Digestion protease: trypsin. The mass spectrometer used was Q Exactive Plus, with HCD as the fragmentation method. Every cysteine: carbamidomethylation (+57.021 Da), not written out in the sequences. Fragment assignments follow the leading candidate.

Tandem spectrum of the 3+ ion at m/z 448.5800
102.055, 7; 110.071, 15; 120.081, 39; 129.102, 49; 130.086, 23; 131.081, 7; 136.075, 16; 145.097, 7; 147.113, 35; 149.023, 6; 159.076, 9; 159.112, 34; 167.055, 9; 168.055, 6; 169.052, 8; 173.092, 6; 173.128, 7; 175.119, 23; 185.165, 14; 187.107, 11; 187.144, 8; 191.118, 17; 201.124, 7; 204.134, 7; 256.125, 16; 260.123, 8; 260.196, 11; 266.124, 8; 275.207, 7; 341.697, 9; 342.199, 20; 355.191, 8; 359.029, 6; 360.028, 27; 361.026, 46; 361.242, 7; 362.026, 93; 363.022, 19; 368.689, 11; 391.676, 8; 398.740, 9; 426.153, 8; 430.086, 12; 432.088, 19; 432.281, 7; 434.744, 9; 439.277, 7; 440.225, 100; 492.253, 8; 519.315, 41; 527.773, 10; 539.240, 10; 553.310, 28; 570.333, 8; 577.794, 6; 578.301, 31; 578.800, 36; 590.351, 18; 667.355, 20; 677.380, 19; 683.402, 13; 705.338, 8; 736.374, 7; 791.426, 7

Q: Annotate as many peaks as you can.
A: y1 147.113; y2 260.196; y3 361.242; y4 432.281; y5 519.315; y6 590.351; y7 677.380; y8 791.426; b4 440.225; b5 553.310; b6 667.355; b10^2 492.253; y1-H2O 129.102; y1-NH3 130.086; b7-H2O 736.374; b7-H2O^2 368.689; int. SAT 260.123

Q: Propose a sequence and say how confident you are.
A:
1. RPADINSASATIK	0.99

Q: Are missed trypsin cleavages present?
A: Missed cleavages: none.

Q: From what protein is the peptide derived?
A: RING-type E3 ubiquitin transferase (Mp_6g01260, A0AAF6BMB9), residues 297 to 309 (shared; other genes: 1).

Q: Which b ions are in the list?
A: b4, b5, b6 and b10.

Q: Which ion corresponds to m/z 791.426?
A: The ion at m/z 791.426 is y8, corresponding to the last 8 residues (NSASATIK), charge 1+.